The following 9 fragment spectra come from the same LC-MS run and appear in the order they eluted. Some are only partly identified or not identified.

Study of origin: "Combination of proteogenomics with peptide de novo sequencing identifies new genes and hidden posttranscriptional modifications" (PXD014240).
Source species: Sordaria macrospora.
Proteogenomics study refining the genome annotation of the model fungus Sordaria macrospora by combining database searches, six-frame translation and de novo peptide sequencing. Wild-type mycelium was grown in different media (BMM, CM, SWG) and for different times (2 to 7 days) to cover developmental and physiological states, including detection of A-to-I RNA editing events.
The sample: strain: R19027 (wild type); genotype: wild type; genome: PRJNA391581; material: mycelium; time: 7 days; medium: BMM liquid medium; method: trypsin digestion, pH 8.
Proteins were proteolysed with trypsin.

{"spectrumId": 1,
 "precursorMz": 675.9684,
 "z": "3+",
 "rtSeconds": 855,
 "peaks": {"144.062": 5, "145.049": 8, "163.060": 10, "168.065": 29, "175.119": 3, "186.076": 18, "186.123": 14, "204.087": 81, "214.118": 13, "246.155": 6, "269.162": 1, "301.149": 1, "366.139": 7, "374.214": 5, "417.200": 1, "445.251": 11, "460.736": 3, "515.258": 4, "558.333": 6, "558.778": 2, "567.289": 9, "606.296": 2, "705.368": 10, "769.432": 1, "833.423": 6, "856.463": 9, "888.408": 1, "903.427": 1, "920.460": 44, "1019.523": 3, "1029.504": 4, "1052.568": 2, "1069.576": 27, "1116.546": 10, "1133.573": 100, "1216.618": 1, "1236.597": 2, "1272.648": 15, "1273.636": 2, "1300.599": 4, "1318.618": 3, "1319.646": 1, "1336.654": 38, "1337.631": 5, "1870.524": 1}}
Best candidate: N[+892.3172]VSQM[+15.9949]IAQAR
Probability: 90%
Calculated monoisotopic mass: 2024.8831 Da
Mass error: +0.1 ppm
Precursor neutral mass: 2024.883 Da
Interpreted peaks:
* 1133.573 = Y0
* 204.087 = ox HexNAc
* 920.460 = y8
* 1336.654 = Y1
* 168.065 = ox HexNAc-2H2O
* 186.076 = ox HexNAc-H2O
* 186.123 = a2
* 214.118 = b2
* 445.251 = y4
* 705.368 = y6
* 856.463 = y8-CH4SO
* 567.289 = Y0++
* 366.139 = ox HexHexNAc
* 833.423 = y7
* 558.333 = y5
* 246.155 = y2
* 374.214 = y3
* 460.736 = y8++
* 1019.523 = y9
* 175.119 = y1
* 903.427 = y8-NH3
* 888.408 = b8
* 769.432 = y7-CH4SO
* 301.149 = b3

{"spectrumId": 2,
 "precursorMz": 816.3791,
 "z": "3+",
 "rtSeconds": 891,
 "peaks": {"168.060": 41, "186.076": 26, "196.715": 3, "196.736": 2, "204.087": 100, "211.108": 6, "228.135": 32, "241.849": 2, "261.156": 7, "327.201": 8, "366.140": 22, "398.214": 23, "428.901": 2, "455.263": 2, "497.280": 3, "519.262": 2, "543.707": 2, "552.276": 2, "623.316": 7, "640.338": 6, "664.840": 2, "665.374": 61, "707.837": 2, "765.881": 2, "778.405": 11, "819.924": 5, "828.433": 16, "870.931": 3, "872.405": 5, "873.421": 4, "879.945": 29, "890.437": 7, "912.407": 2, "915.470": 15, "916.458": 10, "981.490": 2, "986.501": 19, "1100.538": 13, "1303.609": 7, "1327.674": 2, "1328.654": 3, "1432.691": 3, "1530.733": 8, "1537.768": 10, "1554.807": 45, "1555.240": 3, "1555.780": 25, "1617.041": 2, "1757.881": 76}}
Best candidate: VQVQN[+892.3172]ASYPAVHNK
Probability: 90%
Calculated monoisotopic mass: 2446.1123 Da
Mass error: +1.3 ppm
Precursor neutral mass: 2446.115 Da
Interpreted peaks:
* 204.087 = ox HexNAc
* 1757.881 = Y1
* 665.374 = y6
* 1554.807 = Y0
* 228.135 = b2
* 186.076 = ox HexNAc-H2O
* 398.214 = y3
* 366.140 = ox HexHexNAc
* 986.501 = y9
* 828.433 = y7
* 915.470 = y8
* 1100.538 = y10
* 327.201 = b3
* 623.316 = b6-NH3
* 261.156 = y2
* 890.437 = b8
* 640.338 = b6
* 211.108 = b2-NH3
* 873.421 = b8-NH3
* 497.280 = y4
* 552.276 = b5-NH3
* 1327.674 = y12
* 455.263 = b4

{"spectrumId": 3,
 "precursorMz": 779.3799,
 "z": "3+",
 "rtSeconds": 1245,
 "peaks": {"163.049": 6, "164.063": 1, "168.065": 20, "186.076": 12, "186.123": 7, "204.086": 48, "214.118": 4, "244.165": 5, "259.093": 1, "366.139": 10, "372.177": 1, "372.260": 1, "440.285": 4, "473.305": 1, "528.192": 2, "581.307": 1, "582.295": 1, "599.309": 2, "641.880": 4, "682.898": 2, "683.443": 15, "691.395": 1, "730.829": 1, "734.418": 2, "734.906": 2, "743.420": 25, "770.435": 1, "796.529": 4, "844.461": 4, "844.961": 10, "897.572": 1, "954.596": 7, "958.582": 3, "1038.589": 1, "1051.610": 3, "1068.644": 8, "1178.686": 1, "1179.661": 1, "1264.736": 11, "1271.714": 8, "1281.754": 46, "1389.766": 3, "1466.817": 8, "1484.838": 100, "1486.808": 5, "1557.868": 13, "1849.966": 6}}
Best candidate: NVN[+1054.3700]GTLPLTKPK
Probability: 90%
Calculated monoisotopic mass: 2335.1153 Da
Mass error: +1.1 ppm
Precursor neutral mass: 2335.118 Da
Interpreted peaks:
* 1484.838 = Y1
* 204.086 = ox HexNAc
* 1281.754 = Y0
* 168.065 = ox HexNAc-2H2O
* 683.443 = y6
* 186.076 = ox HexNAc-H2O
* 366.139 = ox HexHexNAc
* 1068.644 = y10
* 954.596 = y9
* 186.123 = a2
* 1849.966 = Y3
* 244.165 = y2
* 844.461 = Y2++
* 796.529 = y7
* 214.118 = b2
* 440.285 = y8-H2O++
* 1051.610 = y10-NH3
* 599.309 = b6
* 528.192 = ox Hex2HexNAc
* 897.572 = y8
* 372.260 = y3
* 582.295 = b6-NH3
* 581.307 = b6-H2O
* 473.305 = y4
* 1038.589 = b10

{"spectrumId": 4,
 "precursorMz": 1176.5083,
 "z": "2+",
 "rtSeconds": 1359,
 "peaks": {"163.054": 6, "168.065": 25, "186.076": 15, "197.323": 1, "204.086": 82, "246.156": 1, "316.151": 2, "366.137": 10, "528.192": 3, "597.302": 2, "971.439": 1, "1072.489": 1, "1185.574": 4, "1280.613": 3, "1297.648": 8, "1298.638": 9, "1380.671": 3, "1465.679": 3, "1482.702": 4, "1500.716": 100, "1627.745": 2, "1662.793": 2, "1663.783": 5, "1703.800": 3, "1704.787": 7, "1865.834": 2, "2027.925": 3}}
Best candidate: LSDLTGN[+1054.3700]STYAR
Probability: 90%
Calculated monoisotopic mass: 2351.0010 Da
Mass error: +0.4 ppm
Precursor neutral mass: 2351.002 Da
Interpreted peaks:
* 1500.716 = Y1
* 204.086 = ox HexNAc
* 168.065 = ox HexNAc-2H2O
* 186.076 = ox HexNAc-H2O
* 366.137 = ox HexHexNAc
* 1297.648 = Y0
* 528.192 = ox Hex2HexNAc
* 1703.800 = Y2
* 2027.925 = Y4
* 316.151 = b3
* 1865.834 = Y3
* 597.302 = y5
* 246.156 = y2

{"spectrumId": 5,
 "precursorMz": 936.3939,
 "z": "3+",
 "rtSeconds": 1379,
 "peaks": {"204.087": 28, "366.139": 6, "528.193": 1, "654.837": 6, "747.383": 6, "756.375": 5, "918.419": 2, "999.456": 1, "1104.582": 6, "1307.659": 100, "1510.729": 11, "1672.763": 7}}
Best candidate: unknown
Precursor neutral mass: 2806.160 Da

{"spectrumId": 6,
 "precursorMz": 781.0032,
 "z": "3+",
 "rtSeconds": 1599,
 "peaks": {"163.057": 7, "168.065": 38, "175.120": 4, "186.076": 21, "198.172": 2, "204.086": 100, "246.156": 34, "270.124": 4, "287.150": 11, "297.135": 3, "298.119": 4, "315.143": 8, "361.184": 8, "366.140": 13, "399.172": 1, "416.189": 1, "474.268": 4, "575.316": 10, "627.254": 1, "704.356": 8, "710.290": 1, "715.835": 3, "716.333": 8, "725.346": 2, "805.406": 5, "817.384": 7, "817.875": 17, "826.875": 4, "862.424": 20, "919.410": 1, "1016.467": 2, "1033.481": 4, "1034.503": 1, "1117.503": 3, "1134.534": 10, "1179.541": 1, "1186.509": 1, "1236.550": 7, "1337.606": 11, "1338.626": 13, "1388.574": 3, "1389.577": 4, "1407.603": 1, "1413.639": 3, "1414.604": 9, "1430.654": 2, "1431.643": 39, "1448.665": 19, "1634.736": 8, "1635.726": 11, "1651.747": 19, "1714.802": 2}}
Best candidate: QWTGN[+892.3172]GTETLDAR
Probability: 90%
Calculated monoisotopic mass: 2339.9864 Da
Mass error: +0.6 ppm
Precursor neutral mass: 2339.988 Da
Interpreted peaks:
* 204.086 = ox HexNAc
* 168.065 = ox HexNAc-2H2O
* 246.156 = y2
* 186.076 = ox HexNAc-H2O
* 862.424 = y8
* 1651.747 = Y1
* 1448.665 = Y0
* 366.140 = ox HexHexNAc
* 287.150 = a2
* 1134.534 = y11
* 575.316 = y5
* 361.184 = y3
* 315.143 = b2
* 704.356 = y6
* 805.406 = y7
* 1033.481 = y10
* 474.268 = y4
* 298.119 = b2-NH3
* 175.120 = y1
* 1117.503 = y11-NH3
* 297.135 = b2-H2O
* 1016.467 = y10-NH3
* 627.254 = b6-NH3
* 399.172 = b3-NH3
* 1186.509 = b11-NH3
* 416.189 = b3

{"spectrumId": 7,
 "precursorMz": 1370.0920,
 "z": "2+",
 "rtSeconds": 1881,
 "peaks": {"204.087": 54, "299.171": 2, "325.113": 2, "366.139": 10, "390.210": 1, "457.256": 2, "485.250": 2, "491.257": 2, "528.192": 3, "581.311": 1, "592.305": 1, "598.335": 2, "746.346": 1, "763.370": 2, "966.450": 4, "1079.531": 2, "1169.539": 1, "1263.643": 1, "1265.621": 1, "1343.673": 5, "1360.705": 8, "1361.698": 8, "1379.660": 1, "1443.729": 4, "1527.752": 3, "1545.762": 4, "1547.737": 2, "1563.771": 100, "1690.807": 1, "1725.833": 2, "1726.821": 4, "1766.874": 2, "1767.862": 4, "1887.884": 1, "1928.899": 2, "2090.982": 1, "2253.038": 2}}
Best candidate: LANWIGN[+1378.4757]TTTNR
Probability: 90%
Calculated monoisotopic mass: 2738.1652 Da
Mass error: +1.5 ppm
Precursor neutral mass: 2738.169 Da
Interpreted peaks:
* 1563.771 = Y1
* 204.087 = ox HexNAc
* 366.139 = ox HexHexNAc
* 1361.698 = Y0 iso1
* 1360.705 = Y0
* 528.192 = ox Hex2HexNAc
* 485.250 = b4
* 457.256 = a4
* 299.171 = b3
* 1928.899 = Y3
* 763.370 = y7
* 598.335 = b5
* 491.257 = y4
* 592.305 = y5
* 746.346 = y7-NH3
* 390.210 = y3
* 581.311 = b5-NH3

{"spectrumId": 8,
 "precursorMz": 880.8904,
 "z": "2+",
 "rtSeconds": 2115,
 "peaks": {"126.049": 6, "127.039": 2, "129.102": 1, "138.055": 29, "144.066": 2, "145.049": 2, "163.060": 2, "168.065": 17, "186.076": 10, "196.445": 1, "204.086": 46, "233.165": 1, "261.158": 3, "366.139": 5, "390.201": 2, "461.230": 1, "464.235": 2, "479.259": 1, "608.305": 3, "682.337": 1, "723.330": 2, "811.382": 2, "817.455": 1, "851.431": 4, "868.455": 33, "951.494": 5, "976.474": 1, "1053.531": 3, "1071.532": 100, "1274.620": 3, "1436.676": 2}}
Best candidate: LFEFAN[+892.3172]K
Probability: 90%
Calculated monoisotopic mass: 1759.7663 Da
Mass error: -0.0 ppm
Precursor neutral mass: 1759.766 Da
Interpreted peaks:
* 1071.532 = Y1
* 204.086 = ox HexNAc
* 868.455 = Y0
* 138.055 = ox HexNAc fragment
* 168.065 = ox HexNAc-2H2O
* 186.076 = ox HexNAc-H2O
* 366.139 = ox HexHexNAc
* 1274.620 = Y2
* 608.305 = b5
* 261.158 = b2
* 144.066 = ox HexNAc fragment
* 1436.676 = Y3
* 390.201 = b3
* 479.259 = y4
* 233.165 = a2
* 129.102 = y1-H2O

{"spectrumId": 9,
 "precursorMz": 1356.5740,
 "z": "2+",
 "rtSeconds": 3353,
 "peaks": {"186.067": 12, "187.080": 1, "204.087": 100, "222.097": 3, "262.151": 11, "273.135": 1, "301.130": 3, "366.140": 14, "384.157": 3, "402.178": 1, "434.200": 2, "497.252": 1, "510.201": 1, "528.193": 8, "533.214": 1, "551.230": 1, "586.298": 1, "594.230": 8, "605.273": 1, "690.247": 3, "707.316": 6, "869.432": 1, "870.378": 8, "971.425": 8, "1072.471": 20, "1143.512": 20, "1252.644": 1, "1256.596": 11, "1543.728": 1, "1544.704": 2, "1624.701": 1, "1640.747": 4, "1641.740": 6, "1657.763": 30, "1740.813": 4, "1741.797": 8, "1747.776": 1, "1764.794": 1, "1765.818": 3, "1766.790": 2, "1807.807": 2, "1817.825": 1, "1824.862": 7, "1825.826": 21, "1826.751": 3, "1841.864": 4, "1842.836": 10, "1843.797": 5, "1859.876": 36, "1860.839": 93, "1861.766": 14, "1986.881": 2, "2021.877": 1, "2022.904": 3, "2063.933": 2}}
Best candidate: N[+1054.3700]WTLATTYIC[+57.0215]GDSR
Probability: 90%
Calculated monoisotopic mass: 2711.1266 Da
Mass error: +2.5 ppm
Precursor neutral mass: 2711.133 Da
Interpreted peaks:
* 204.087 = ox HexNAc
* 1860.839 = Y1
* 1657.763 = Y0
* 1143.512 = y10
* 1072.471 = y9
* 366.140 = ox HexHexNAc
* 1256.596 = y11
* 262.151 = y2
* 971.425 = y8
* 870.378 = y7
* 528.193 = ox Hex2HexNAc
* 594.230 = y5
* 707.316 = y6
* 301.130 = b2
* 434.200 = y4
* 2063.933 = Y2
* 1543.728 = y13
* 273.135 = a2
* 402.178 = b3
* 586.298 = b5
* 497.252 = b4-H2O